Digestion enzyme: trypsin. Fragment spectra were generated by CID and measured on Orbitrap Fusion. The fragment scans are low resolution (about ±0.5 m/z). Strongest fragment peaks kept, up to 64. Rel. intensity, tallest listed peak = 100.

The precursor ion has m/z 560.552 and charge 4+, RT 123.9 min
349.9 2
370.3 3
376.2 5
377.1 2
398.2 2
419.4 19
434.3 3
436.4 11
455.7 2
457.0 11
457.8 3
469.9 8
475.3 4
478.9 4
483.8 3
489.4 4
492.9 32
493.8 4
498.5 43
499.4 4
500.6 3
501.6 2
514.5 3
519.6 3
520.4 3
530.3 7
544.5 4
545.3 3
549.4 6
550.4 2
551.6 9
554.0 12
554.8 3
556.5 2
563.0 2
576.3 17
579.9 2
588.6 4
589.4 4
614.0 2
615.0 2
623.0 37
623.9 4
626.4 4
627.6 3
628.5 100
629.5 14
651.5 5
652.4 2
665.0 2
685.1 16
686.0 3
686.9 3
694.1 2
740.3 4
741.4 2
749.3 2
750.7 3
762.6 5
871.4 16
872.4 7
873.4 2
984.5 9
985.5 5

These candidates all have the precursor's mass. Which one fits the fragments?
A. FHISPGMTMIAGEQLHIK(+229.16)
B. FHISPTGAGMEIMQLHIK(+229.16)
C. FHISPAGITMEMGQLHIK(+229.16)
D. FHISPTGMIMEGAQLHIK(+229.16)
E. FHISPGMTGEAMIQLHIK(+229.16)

Option D. Series b and y, matched ions: 17 for A, 17 for B, 10 for C, 26 for D and 15 for E.

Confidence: 99%
Peaks accounted for:
y1	376.2
y1 13C	377.1
y9+++	419.4
b8++	436.4
y10+++	457.0
y2	489.4
b9++	492.9
y7++	498.5
b11++	623.0
y3	626.4
y9++	628.5
b12++	651.5
y10++	685.1
b7	740.3
b7 13C	741.4
b8	871.4
b8 13C	872.4
b9	984.5
b9 13C	985.5